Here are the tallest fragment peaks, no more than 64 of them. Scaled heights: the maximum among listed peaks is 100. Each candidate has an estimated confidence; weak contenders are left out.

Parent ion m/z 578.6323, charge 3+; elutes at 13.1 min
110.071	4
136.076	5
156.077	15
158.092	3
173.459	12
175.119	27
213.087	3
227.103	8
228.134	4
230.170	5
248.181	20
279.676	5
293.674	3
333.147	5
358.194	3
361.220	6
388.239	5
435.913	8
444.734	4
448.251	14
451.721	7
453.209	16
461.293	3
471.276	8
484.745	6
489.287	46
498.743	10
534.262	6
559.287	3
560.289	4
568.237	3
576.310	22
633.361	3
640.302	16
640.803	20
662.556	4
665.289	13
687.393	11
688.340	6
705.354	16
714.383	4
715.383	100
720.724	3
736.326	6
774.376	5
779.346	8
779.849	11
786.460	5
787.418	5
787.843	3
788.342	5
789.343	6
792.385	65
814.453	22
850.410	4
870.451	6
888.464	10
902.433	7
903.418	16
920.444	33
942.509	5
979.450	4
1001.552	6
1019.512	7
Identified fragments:
175.119  y1
361.220  y3
448.251  y4
576.310  y5
705.354  y6
792.385  y7
920.444  y8
1019.512  y9
388.239  b2
489.287  b3
715.383  b5
814.453  b6
942.509  b7
158.092  y1-NH3
559.287  y5-NH3
774.376  y7-H2O
902.433  y8-H2O
903.418  y8-NH3
451.721  y8-H2O^2
471.276  b3-H2O
461.293  a3
687.393  a5
786.460  a6
227.103  int PE
228.134  int VQ
230.170  cleaved tag
Sequence: [TMT6plex]-ASTPEVQSEQSSVR (prob. 0.99)
Explained intensity: 62%
Cleavages seen: 10 of 13
Protein: Sperm acrosome membrane-associated protein 1 (SPACA1, Q9HBV2)
Organism: Homo sapiens
Probable co-eluting peptide: [TMT6plex]-RYTC[Carbamidomethyl]GEAPDYDR, charge 3, m/z 577.94; its peaks: y3 453.209, y4 568.237, y5 665.289, y6 736.326

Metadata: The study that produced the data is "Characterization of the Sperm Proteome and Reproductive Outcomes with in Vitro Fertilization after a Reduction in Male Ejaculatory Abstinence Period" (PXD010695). The sample is from Homo sapiens. Sample conditions: material: sperm from semen; clinical group: normal. Digestion: trypsin. Recorded with HCD fragmentation (instrument: Orbitrap Fusion).